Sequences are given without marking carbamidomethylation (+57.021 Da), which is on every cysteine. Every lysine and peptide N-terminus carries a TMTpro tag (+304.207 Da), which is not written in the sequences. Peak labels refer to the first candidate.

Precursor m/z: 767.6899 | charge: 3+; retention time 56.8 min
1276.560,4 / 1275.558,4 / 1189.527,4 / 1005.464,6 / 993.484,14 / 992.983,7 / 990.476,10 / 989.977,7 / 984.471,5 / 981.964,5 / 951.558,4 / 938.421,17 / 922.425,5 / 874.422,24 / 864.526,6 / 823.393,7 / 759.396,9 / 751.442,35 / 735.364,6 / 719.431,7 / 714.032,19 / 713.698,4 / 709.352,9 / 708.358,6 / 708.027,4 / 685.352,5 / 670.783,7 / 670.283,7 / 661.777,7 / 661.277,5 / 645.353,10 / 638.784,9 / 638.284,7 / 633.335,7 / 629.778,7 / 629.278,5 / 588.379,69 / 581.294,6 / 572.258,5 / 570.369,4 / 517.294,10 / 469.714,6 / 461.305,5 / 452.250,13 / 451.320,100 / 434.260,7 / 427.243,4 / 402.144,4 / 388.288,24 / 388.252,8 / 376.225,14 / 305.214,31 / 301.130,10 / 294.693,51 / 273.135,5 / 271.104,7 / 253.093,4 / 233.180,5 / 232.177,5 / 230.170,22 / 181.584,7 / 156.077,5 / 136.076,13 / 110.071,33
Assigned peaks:
mz,ion
451.32,y1
588.38,y2
294.69,y2^2
751.44,y3
376.23,y3^2
864.53,y4
951.56,y5
452.25,b1
581.29,b2
709.35,b3
823.39,b4
938.42,b5
570.37,y2-H2O
633.34,y8-H3PO4^2
517.29,b2-CH4SO
645.35,b3-CH4SO
759.40,b4-CH4SO
874.42,b5-CH4SO
1005.46,b6-CH4SO
273.14,internal YH-CO
301.13,internal YH
110.07,imm(H)
136.08,imm(Y)
305.21,whole tag
Peptide call: M(ox)EQNDMS(ph)NSLYHK
Reliability: 95%
Not ruled out: none
Modified residues: oxidation on M1 and phosphorylation on S7; Precursor error: +0.7 ppm; Share of listed intensity explained: 63%; Backbone bonds with an ion: 10 of 12; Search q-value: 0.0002; Protein: Ubiquitin carboxyl-terminal hydrolase 2, putative (PF3D7_0516700, Q8I3U1); Location: 906-918; Taxon: Plasmodium falciparum; Observed mass: 2300.048 Da; Residues whose order the peaks leave open: M6-N8

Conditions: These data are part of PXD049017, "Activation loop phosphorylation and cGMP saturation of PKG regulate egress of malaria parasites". Sample organism: Plasmodium falciparum 3D7. The sample: strain: 3D7; material: schizonts; treatment: compound 2 for 2 h then washout for 15 min; extract: phosphopeptides (SMOAC TiO2 and Fe-NTA), high pH reversed-phase fraction; tmt mix: PKG-GFP control, pkg T695A and pkg T695E lines (rapamycin treated), 3 biological x 2 technical replicates; fraction: 4. Digestion protease: trypsin. The measurements used Orbitrap Eclipse as the mass spectrometer and HCD for fragmentation.